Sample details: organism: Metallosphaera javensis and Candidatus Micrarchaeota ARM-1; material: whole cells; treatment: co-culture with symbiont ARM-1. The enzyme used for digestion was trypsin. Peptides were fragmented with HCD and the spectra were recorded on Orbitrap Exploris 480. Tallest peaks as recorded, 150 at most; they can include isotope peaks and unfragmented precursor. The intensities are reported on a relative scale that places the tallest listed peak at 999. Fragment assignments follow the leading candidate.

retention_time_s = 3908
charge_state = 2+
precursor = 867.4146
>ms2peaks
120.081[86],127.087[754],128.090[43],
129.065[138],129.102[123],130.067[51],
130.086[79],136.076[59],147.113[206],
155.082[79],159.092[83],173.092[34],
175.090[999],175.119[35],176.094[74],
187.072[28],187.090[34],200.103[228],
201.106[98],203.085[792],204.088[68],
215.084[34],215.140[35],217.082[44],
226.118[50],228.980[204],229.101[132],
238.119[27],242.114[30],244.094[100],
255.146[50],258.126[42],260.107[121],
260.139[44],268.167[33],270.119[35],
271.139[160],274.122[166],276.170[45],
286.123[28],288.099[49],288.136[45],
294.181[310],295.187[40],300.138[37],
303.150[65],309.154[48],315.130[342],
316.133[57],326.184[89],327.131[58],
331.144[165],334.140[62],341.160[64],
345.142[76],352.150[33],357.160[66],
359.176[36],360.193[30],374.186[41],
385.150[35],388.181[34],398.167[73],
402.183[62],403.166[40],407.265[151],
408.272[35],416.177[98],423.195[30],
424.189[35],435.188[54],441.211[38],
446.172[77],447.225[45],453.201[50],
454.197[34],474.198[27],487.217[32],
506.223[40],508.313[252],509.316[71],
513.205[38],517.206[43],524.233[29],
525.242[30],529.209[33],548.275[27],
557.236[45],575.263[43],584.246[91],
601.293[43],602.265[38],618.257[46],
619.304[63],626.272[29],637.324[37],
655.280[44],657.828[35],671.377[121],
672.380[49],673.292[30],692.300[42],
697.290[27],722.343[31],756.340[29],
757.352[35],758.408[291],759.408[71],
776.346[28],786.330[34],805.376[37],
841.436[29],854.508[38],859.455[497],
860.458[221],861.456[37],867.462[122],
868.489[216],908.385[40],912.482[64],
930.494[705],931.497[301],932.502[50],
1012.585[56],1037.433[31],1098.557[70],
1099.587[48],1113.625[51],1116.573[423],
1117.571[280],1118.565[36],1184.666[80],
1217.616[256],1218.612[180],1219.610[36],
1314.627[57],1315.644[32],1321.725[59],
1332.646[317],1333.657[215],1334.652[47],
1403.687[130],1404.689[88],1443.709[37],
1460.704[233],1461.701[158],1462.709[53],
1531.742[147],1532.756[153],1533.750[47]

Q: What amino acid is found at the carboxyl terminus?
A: Lysine, K.

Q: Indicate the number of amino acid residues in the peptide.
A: The peptide has 16 residues.

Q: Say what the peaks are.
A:
mz,ion
147.113,y1
294.181,y2
407.265,y3
508.313,y4
671.377,y5
758.408,y6
859.455,y7
930.494,y8
1116.573,y9
1217.616,y10
1332.646,y11
1403.687,y12
1460.704,y13
1531.742,y14
203.085,b2
274.122,b3
331.144,b4
402.183,b5
517.206,b6
618.257,b7
129.102,y1-H2O
130.086,y1-NH3
276.170,y2-H2O
912.482,y8-H2O
1098.557,y9-H2O
1314.627,y11-H2O
657.828,y11-H2O++
722.343,y13-NH3++
786.330,b8-H2O
175.090,a2
303.150,a4
374.186,a5
129.065,internal-AG
155.082,internal-AT-H2O
173.092,internal-AT
187.072,internal-AD
200.103,internal-AGA
215.140,internal-TL
217.082,internal-DT
244.094,internal-GAD
258.126,internal-WA
260.107,internal-MAG
260.139,internal-TW-CO
288.136,internal-TW
315.130,internal-AGAD
334.140,internal-TSY-H2O
345.142,internal-GADT
352.150,internal-TSY
453.201,internal-TSYT
474.198,internal-ADTW
120.081,imm. F
136.076,imm. Y
159.092,imm. W
176.094,a2 13C
204.088,b2 13C
295.187,y2 13C
316.133,internal-AGAD 13C
408.272,y3 13C
509.316,y4 13C
672.380,y5 13C
759.408,y6 13C
860.458,y7 13C
861.456,y7 13C2
931.497,y8 13C
932.502,y8 13C2
1117.571,y9 13C
1118.565,y9 13C2
1218.612,y10 13C
1219.610,y10 13C2
1333.657,y11 13C
1334.652,y11 13C2
1404.689,y12 13C
1461.701,y13 13C
1462.709,y13 13C2
1532.756,y14 13C
1533.750,y14 13C2

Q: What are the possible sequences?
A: AMAGADTWATSYTLFK
P(correct): 0.99

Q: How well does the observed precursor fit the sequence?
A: The m/z should be 867.4138 in theory, so the error is +0.9 ppm.

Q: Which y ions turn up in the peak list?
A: y1, y2, y3, y4, y5, y6, y7, y8, y9, y10, y11, y12, y13 and y14.